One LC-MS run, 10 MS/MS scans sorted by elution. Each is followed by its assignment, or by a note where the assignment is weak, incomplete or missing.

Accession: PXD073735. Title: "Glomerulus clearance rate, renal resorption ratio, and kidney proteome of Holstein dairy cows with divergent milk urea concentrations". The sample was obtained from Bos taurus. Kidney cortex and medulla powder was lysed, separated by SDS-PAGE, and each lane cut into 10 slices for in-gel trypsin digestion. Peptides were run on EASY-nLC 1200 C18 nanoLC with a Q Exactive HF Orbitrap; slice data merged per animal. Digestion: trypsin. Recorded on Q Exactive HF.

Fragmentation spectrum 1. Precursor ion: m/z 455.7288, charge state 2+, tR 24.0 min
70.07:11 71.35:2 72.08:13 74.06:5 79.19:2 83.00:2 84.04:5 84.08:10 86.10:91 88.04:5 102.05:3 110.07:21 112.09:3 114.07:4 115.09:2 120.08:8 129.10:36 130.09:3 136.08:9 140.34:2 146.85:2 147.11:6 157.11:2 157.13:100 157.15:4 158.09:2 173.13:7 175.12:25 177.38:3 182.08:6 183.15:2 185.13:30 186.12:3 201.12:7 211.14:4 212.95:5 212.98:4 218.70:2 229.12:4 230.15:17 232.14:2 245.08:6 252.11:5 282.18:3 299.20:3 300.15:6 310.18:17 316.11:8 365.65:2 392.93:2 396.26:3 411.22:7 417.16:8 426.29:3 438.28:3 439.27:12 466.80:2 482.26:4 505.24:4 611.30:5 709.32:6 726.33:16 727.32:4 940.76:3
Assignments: y1 +Y 182.08 | y2 +K 310.18 | y3 +T 411.22 | y4 +A 482.26 | y5 +E 611.30 | y6 +D 726.33 | b2 +AL 185.13 | b3 +D 300.15 | a2 157.13 | int. TK 230.15 | int. DE 245.08 | int. DEA 316.11 | int. DEAT 417.16 | imm. T 74.06 | imm. E-H2O 84.04 | imm. K-NH3 84.08 | imm. L/I 86.10 | imm. D 88.04 | imm. E 102.05 | imm. Y 136.08
Best match: ALDEATKY
Est. probability: 0.99
Other contenders: none found
Calculated mass: 909.4444 Da; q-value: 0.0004; Specificity: one end was not made by the enzyme

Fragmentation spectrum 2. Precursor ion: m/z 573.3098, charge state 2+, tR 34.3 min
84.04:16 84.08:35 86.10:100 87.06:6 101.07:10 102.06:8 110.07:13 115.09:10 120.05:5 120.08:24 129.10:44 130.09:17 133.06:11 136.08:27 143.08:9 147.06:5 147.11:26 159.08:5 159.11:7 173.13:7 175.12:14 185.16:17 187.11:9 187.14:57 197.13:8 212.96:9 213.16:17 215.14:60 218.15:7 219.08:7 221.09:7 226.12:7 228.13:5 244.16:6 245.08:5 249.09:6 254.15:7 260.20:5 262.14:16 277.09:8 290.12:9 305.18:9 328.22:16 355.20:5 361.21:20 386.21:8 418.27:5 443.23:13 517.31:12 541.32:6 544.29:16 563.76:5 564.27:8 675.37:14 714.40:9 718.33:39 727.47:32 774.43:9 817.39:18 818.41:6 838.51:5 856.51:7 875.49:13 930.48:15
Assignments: y1 +R 175.12 | y4 +PGG 386.21 | y5 +G 443.23 | y6 +T 544.29 | y7 +C(pam) 718.33 | y8 +V 817.39 | y9 +L 930.48 | b2 +TI 215.14 | b3 +L 328.22 | b2-H2O 197.13 | a2 187.14 | imm. L/I 86.10
Best match: TILVC(pam)TGPGGR at M+1
Est. probability: 0.99
Other contenders: none found
Calculated mass: 1143.6070 Da; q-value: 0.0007

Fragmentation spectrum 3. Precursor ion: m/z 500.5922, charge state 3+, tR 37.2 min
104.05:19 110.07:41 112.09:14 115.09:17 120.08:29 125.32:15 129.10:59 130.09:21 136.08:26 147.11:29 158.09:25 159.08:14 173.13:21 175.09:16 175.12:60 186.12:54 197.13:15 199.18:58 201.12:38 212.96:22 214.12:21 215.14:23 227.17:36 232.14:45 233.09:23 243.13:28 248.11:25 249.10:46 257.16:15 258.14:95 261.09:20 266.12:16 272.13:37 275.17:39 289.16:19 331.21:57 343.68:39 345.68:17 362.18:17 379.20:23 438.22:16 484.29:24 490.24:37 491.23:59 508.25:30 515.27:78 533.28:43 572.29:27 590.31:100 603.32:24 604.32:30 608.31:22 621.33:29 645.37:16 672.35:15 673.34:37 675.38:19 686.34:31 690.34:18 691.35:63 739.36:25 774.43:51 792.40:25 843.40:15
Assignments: y1 +R 175.12 | y2 +G 232.14 | y3 +V 331.21 | y4 +W(ox) 533.28 | y5 +G 590.31 | y6 +T 691.35 | y7 +T 792.40 | y12++ 686.34 | b2 +QH 266.12 | b3 +I 379.20 | b4 +E 508.25 | b5 +I 621.33 | y1-NH3 158.09 | y4-H2O 515.27 | y6-H2O 673.34 | b2-H2O 248.11 | b2-NH3 249.10 | b3-NH3 362.18 | b4-H2O 490.24 | b4-NH3 491.23 | b5-H2O 603.32 | b5-NH3 604.32 | b6-H2O++ 345.68 | int. TG 159.08 | int. IS-CO 173.13 | int. IS 201.12 | int. IE-CO 215.14 | int. IE 243.13 | imm. H 110.07 | imm. R-NH3 112.09
Best match: QHIEISTTGW(ox)VGR
Est. probability: 0.90
Other contenders: none found
Calculated mass: 1498.7528 Da; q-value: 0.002

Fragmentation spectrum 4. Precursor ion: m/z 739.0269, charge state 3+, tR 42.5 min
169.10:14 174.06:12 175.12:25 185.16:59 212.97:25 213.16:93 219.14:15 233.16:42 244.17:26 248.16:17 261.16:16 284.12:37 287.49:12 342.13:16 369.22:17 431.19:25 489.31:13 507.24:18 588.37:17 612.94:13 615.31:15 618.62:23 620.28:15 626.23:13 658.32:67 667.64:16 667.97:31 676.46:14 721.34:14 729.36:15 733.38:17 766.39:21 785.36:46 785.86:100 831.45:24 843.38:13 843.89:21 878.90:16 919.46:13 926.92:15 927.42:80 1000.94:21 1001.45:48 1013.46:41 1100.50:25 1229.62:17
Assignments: y1 +R 175.12 | y6 658.32 | y9 +PEE 1013.46 | y9++ 507.24 | y10 +S 1100.50 | y14++ 785.36 | y17++ +PAD 926.92 | b2 +VL 213.16 | a2 185.16 | int. PAD 284.12 | int. DPE 342.13 | int. FPAD 431.19 | y14++ 13C 785.86 | y17++ 13C 927.42
Best match: VLFPADPEDKSPEEPSGQNR at M+3
Est. probability: 0.90
Other contenders: none found
Calculated mass: 2211.0444 Da; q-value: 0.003

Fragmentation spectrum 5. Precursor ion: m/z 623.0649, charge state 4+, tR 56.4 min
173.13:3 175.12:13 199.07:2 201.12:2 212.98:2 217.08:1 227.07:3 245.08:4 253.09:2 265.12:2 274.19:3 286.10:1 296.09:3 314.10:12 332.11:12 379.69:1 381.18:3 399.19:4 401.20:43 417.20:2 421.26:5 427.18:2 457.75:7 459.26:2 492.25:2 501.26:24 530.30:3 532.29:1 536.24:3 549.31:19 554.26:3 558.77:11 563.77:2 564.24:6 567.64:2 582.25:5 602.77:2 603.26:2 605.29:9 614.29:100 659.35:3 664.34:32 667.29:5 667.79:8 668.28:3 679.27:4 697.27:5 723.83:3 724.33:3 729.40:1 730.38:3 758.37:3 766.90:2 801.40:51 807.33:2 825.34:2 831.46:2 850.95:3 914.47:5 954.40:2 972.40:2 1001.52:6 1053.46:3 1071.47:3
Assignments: y1 +R 175.12 | y4 +VNA 459.26 | y5 +A 530.30 | y6 +Q(deam) 659.35 | y7 +A 730.38 | y22+++ 801.40 | b11++ 602.77 | b12++ +E 667.29 | b13++ +L 723.83 | b11++ 13C 603.26 | b12++ 13C 667.79 | b13++ 13C 724.33
Best match: SPRPHNEEDAAELVTIAQ(deam)AVNAR
Est. probability: 0.85
Other contenders: none found
Calculated mass: 2488.2306 Da; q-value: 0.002

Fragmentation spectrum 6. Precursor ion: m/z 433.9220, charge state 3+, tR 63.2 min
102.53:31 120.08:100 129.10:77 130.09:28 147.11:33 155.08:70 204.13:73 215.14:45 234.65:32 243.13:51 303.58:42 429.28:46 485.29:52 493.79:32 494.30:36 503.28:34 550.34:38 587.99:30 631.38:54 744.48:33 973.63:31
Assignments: y1 +K 147.11 | y2 +G 204.13 | y5 +N(deam)AI 503.28 | y6 +K 631.38 | y8++ +LL 429.28 | y9++ +E 493.79 | y10++ +L 550.34 | y1-H2O 129.10 | y1-NH3 130.09 | y9-NH3++ 485.29 | int. LE-CO 215.14 | int. LE 243.13 | y9++ 13C 494.30
Best match: EALELLKN(deam)AIGK
Est. probability: 0.95
Other contenders: none found
Calculated mass: 1298.7446 Da; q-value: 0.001

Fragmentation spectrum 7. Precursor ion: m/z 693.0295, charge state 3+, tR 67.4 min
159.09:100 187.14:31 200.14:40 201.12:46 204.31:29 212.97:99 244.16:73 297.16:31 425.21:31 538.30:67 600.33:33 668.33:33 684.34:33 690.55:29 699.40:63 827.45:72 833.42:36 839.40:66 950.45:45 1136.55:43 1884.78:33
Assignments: y2 +PK 244.16 | y6 600.33 | y7 +V 699.40 | y8 +Q 827.45 | b5 538.30 | b9 950.45 | b10 +W 1136.55 | y12-NH3++ 684.34 | int. PQAQ 425.21 | imm. W 159.09
Best match: IPQAQPGEEWLQVDLGAPK at M+1
Est. probability: 0.90
Other contenders: none found
Calculated mass: 2075.0688 Da; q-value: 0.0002

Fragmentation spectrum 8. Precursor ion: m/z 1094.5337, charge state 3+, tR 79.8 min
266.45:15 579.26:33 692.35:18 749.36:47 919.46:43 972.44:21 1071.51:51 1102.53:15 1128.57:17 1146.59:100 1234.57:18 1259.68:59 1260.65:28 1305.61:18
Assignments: y6 579.26 | y8 +GL 749.36 | y10 +GL 919.46 | y13 +GGL 1146.59 | y14 +L 1259.68 | b9 972.44 | b10 +V 1071.51 | b11 +Y 1234.57 | b12 +A 1305.61 | y13-H2O 1128.57
Best match: GHTEIDTAFVYADGQSESILGGLGLGLGGSGC(pam)K at M+1
Est. probability: 0.90
Other contenders: none found
Calculated mass: 3279.5718 Da; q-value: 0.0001

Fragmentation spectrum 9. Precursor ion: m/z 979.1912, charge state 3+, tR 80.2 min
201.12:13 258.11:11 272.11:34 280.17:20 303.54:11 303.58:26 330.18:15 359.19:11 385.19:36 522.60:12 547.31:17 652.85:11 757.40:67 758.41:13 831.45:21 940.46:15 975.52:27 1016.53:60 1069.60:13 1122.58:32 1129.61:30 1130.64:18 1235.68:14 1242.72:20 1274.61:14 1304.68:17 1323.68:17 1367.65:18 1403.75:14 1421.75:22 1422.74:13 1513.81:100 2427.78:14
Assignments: y5 547.31 | y8 +NGI 831.45 | y10 +GQ 1016.53 | y11 +L 1129.61 | y12 +I 1242.72 | y14 +PC(pam) 1513.81 | y14++ 757.40 | b9 975.52 | b10 +F 1122.58 | b11 +L 1235.68 | b13 +SV 1421.75 | b12-H2O 1304.68 | b12-H2O++ 652.85 | b13-H2O 1403.75 | int. LS 201.12 | int. PC(pam)I 385.19
Best match: GLYGIKEDVFLSVPC(pam)ILGQNGISDVVK at M+1
Est. probability: 0.90
Other contenders: none found
Calculated mass: 2933.5572 Da; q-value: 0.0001

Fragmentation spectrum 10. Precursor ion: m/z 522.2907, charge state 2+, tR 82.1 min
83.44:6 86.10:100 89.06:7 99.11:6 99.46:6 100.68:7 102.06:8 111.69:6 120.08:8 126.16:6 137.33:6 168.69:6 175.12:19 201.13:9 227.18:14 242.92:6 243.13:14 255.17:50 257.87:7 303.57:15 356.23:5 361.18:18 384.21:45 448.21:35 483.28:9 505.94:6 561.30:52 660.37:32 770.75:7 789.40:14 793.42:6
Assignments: y1 +R 175.12 | y3 +GE 361.18 | y4 +S 448.21 | y5 +L 561.30 | y6 +V 660.37 | y7 +E 789.40 | b2 +(fo)-LL 255.17 | b3 +E 384.21 | b4 +V 483.28 | a2 227.18 | int. LE 243.13 | imm. L/I 86.10 | imm. E 102.06
Best match: (fo)-LLEVLSGER
Est. probability: 0.45
Other contenders: (fo)-LLEVISGER (0.45)